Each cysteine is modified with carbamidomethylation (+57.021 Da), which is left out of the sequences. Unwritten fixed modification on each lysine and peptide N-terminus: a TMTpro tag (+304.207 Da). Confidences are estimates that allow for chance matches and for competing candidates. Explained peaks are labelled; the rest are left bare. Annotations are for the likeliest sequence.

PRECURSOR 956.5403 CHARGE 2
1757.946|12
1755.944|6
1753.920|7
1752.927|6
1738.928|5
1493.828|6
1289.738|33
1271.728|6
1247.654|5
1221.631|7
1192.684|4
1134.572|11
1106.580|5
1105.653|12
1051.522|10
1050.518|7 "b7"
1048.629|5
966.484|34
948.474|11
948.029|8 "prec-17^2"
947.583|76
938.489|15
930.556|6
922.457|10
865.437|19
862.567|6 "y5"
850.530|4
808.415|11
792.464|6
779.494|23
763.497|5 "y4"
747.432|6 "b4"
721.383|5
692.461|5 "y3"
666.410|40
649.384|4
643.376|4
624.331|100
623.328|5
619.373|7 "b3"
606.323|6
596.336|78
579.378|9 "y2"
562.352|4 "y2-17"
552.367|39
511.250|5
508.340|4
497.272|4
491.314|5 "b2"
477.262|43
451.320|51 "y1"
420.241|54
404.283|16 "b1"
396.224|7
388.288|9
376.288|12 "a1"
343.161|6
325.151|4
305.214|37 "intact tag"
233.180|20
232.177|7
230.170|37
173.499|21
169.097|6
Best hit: VSQQGMDVALQK [0.90]
Mods: only the fixed ones; Error: -4.4 ppm; Share of listed intensity explained: 17%; Bond coverage: 9 of 11; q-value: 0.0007; From protein: Glutamate receptor ionotropic, delta-2 (Grid2, Q63226); Residues: 188-199; Protein's organism: Rattus norvegicus; Residues whose order the peaks leave open: G5-D7
Likely interfering peptide: DGFPSGTPALNTK (2+), giving b2 477.262, y2 552.367, b3 624.331, y3 666.410, b4 721.383, y4 779.494, b5 808.415, y5 850.530, b6 865.437, y6 947.583, b7 966.484, y7 1048.629, y8 1105.653, b9 1134.572, y9 1192.684, b10 1247.654, y10 1289.738, y12 1493.828

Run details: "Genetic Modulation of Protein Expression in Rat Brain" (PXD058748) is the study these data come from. Sample organism: Rattus norvegicus. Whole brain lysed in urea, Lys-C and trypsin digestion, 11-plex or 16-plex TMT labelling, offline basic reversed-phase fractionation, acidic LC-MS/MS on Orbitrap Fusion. Sample details: material: whole brain. The proteins had been digested by trypsin. Setup: Orbitrap Fusion, HCD.